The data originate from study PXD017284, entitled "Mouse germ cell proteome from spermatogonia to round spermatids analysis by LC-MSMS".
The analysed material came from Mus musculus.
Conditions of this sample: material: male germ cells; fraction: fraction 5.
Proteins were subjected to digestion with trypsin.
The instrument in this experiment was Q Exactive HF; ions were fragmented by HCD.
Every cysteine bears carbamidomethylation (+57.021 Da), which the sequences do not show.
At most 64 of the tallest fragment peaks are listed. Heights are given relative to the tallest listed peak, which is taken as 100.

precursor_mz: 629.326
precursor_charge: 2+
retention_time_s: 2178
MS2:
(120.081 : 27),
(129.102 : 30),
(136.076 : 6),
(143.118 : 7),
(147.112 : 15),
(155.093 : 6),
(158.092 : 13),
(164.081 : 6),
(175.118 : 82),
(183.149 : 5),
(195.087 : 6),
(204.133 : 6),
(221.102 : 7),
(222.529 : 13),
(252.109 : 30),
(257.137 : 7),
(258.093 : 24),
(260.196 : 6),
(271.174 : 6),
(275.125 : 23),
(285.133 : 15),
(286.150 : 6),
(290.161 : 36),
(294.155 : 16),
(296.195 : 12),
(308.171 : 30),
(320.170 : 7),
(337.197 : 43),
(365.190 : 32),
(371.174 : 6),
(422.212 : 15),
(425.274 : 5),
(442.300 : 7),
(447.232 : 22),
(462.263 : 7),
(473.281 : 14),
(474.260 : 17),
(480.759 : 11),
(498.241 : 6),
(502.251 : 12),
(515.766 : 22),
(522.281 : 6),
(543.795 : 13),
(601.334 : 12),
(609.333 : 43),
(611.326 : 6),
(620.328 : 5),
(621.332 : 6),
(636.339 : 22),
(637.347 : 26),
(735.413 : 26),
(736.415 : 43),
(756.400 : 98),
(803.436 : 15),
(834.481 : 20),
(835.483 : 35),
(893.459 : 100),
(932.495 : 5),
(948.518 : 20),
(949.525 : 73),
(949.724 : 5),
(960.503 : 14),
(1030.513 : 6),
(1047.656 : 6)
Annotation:
m/z 120.081: imm(F)
m/z 158.092: y1-NH3
m/z 175.118: y1
m/z 271.174: y2-NH3
m/z 294.155: int. GVH
m/z 337.197: a4
m/z 365.190: b4
m/z 447.232: y7++
m/z 462.263: y4
m/z 502.251: b5
m/z 515.766: y8++
m/z 609.333: y5
m/z 620.328: precursor-H2O++
m/z 756.400: y6
m/z 893.459: y7
m/z 1030.513: y8
Putative IDs:
1. AGVHHFFSSLR (confidence 99%)
Mods: none
Chemical formula: C58H84N18O14
Calculated monoisotopic mass: 1256.6414 Da
Share of listed intensity explained: 42%
Bond coverage: 6 of 10